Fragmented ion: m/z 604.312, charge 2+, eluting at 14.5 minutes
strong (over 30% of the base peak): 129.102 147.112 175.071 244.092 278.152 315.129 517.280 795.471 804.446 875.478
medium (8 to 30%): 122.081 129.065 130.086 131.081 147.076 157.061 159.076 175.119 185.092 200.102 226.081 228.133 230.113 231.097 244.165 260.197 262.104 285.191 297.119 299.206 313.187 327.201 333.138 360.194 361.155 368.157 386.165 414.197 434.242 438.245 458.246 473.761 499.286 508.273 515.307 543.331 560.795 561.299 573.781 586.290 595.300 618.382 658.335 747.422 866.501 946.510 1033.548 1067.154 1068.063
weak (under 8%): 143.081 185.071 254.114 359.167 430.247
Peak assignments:
147.112: y1 +K
260.197: y2 +L
618.382: y5 +TEK
747.422: y6 +E
804.446: y7 +G
875.478: y8 +A
438.245: y8 2+
946.510: y9 +A
473.761: y9 2+
1033.548: y10 +S
517.280: y10 2+
560.795: y11 2+ +S
175.071: b2 +SS
262.104: b3 +S
333.138: b4 +A
129.102: y1-H2O
130.086: y1-NH3
508.273: y10-H2O 2+
157.061: b2-H2O
244.092: b3-H2O
315.129: b4-H2O
386.165: b5-H2O
147.076: a2
595.300: p-H2O 2+
129.065: internal AG
131.081: internal SA-CO
143.081: internal AA
159.076: internal SA
200.102: internal AAG
230.113: internal SAA
231.097: internal ET
561.299: y11 2+ iso1
Candidates, best first: {"SSSAAGETEKLK": 0.99}
Modified residues: none; Theoretical neutral mass: 1206.6092 Da; Explained intensity: 64%; Bonds covered: 9 of 11; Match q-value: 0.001; Source protein: NAD(P)H dehydrogenase (quinone) (Mp_5g24370, A0AAF6BLT0); Residues: 97-108; Organism: Marchantia polymorpha; Termini: one end was not made by the enzyme

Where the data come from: The biological material was derived from Marchantia polymorpha. The sample: run type: fraction series; material: thallus with rhizoids; pooled conditions: Tak-1, Tak-2, Mpfer-1, Mpmri-1; extract: strong cation exchange fractionation; fraction: SCX fraction 6. Peptides were produced with trypsin as the protease. Instrument and fragmentation method: Q Exactive Plus, HCD.